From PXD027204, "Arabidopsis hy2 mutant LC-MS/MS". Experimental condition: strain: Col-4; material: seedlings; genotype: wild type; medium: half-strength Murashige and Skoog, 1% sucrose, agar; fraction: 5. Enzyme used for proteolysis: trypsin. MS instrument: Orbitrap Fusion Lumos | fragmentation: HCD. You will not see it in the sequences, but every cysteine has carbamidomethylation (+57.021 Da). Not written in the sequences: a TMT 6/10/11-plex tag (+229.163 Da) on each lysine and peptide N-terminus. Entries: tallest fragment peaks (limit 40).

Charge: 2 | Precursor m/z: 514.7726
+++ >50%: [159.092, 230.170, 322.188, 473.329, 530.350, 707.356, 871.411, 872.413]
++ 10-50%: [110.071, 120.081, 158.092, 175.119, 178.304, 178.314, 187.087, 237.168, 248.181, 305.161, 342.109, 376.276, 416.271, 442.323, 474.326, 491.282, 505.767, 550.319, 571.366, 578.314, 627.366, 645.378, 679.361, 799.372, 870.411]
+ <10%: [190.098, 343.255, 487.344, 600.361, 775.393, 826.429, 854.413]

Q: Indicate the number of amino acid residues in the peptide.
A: Residues: 7.

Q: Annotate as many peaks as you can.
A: y1 +R 175.12 | y2 +F 322.19 | b3 +GFG 491.28 | b4 +S 578.31 | b5 +E 707.36 | y1-NH3 158.09 | y2-NH3 305.16 | a4 550.32 | a5 679.36 | prec-H2O^2 505.77 | Imm-F 120.08 | cleaved tag 230.17

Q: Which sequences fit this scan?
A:
#1 GFGSEFR, confident